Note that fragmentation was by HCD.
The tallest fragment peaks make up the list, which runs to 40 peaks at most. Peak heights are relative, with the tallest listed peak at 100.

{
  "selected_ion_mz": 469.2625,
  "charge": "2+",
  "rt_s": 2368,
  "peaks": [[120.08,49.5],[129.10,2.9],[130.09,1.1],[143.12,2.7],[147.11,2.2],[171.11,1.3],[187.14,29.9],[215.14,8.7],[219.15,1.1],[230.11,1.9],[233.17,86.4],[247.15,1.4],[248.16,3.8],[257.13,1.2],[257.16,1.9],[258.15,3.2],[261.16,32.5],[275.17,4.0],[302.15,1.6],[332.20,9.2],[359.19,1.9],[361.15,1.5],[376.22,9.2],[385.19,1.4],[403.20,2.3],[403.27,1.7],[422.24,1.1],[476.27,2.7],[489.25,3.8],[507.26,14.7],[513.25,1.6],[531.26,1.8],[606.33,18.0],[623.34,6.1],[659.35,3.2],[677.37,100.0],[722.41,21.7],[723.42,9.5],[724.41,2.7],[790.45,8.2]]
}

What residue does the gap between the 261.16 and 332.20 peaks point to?
Difference 71.04, in line with alanine (A) (residue mass 71.04).

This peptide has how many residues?
Number of residues: 8.

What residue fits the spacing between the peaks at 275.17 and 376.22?
Observed 101.05, residue mass 101.05, matched to threonine (T).

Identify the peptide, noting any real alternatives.
1. FLAVMTQK 99%

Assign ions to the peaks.
y6 677.37, a2 233.17, F immonium 120.08, b2 261.16, y5 606.33, y4 507.26, b3 332.20, y3 376.22, y7 790.45, y2 275.17, y4-H2O 489.25, y6-H2O 659.35, y2-NH3 258.15, y1-H2O 129.10, int AV-CO 143.12, int AVMT 403.20, y1 147.11, y2-H2O 257.16, y3-NH3 359.19, int TQ 230.11, int AVM 302.15, int MTQ 361.15, int AV 171.11, y1-NH3 130.09

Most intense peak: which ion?
m/z 677.37 = y6; the last 6 residues (AVMTQK), charge 1+.

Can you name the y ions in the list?
y1, y2, y3, y4, y5, y6 and y7.